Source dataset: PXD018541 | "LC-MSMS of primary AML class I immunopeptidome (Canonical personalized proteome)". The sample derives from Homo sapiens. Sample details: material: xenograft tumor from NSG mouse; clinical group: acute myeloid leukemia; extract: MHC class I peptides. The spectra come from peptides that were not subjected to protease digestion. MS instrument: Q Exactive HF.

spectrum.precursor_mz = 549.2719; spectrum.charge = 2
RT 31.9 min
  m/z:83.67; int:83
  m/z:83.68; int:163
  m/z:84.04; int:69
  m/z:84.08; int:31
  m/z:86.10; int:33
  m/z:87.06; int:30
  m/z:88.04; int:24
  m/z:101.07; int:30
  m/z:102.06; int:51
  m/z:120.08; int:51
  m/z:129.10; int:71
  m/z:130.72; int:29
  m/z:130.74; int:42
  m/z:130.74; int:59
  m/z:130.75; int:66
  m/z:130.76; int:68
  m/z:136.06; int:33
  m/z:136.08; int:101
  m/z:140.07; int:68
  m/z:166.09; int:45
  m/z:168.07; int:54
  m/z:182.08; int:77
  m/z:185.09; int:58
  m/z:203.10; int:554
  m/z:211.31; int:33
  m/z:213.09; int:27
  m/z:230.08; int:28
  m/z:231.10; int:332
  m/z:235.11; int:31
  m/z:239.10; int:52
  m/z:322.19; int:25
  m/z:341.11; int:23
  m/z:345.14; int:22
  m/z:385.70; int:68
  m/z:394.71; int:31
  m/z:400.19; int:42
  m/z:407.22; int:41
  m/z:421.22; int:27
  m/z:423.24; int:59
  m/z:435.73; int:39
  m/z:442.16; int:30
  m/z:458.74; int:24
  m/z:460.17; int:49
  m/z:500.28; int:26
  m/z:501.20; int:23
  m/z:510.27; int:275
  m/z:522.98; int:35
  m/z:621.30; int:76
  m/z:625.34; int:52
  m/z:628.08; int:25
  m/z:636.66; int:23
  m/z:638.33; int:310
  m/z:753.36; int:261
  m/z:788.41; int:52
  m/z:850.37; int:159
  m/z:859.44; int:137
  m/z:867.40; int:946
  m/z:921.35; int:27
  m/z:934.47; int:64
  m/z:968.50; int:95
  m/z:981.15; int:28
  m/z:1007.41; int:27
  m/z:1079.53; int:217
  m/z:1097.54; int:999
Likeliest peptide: ENRPKYAGY
Posterior probability: 90%
Molecular formula: C49H72N14O15 | Precursor mass error: -0.8 ppm | Intensity explained: 29% | Protein match: Mitogen-activated protein kinase 8 (MAPK8, P45983) | Location: 261-269 | Species: Homo sapiens | Precursor neutral mass: 1096.529 Da
Assigned peaks: 182.08: y(1); 239.10: y(2); 968.50: y(8); 400.19: b(3); 625.34: b(5); 788.41: b(6); 394.71: b(6)^2; 859.44: b(7); 458.74: b(8)^2; 385.70: b(6)-18^2; 421.22: b(7)-18^2; 102.06: a(1); 1097.54: precursor; 84.04: E-18 immonium; 84.08: K-17 immonium; 87.06: N immonium; 136.08: Y immonium
Another precursor seems to contribute: TENDQSTRF (2+), giving 166.09: y(1); 231.10: b(2); 322.19: y(2); 345.14: b(3); 423.24: y(3); 460.17: b(4); 510.27: y(4); 638.33: y(5); 753.36: y(6); 867.40: y(7)